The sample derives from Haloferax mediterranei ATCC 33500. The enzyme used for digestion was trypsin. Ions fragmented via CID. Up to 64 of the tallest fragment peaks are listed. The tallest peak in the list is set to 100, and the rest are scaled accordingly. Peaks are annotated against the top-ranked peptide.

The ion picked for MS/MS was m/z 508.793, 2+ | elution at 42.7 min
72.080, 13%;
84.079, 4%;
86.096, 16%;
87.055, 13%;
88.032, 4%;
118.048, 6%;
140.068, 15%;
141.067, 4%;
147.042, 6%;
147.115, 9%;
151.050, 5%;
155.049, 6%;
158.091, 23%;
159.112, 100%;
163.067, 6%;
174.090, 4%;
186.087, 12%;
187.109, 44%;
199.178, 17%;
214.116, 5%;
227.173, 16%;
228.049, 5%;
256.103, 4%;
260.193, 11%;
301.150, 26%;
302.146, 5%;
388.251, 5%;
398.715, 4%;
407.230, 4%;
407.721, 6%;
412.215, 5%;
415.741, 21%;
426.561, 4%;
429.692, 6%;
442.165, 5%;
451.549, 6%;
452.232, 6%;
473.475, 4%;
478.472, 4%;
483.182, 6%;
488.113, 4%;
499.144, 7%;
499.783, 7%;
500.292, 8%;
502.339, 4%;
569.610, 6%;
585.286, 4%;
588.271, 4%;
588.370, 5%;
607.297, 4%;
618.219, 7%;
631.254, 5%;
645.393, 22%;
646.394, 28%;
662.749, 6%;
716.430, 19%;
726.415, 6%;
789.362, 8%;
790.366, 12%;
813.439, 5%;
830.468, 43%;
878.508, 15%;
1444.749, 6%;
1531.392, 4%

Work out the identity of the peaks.
147.12 -> y_1 +K; 260.19 -> y_2 +L; 388.25 -> y_4 +GA; 588.37 -> y_6 +SL; 645.39 -> y_7 +G; 716.43 -> y_8 +A; 830.47 -> y_9 +N; 415.74 -> y_9++; 187.11 -> b_2 +SV; 301.15 -> b_3 +N; 813.44 -> y_9-NH3; 407.23 -> y_9-NH3++; 159.11 -> a_2; 499.78 -> precursor-H2O++; 158.09 -> internal NA-CO; 186.09 -> internal NA; 72.08 -> immonium V; 86.10 -> immonium L/I; 87.06 -> immonium N

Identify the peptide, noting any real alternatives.
SVNAGSLGALK - very strong, 99%

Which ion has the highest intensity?
The m/z 159.112 peak is a_2, meaning the first 2 residues (SV), charge 1+, minus CO.

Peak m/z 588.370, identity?
That's y_6 at m/z 588.370, in other words the last 6 residues (SLGALK), charge 1+.

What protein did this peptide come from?
ABC-type iron(III) transport system,substrate-binding protein (sfuA, I3R5I9), residues 136 to 146.

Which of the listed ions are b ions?
b2 and b3.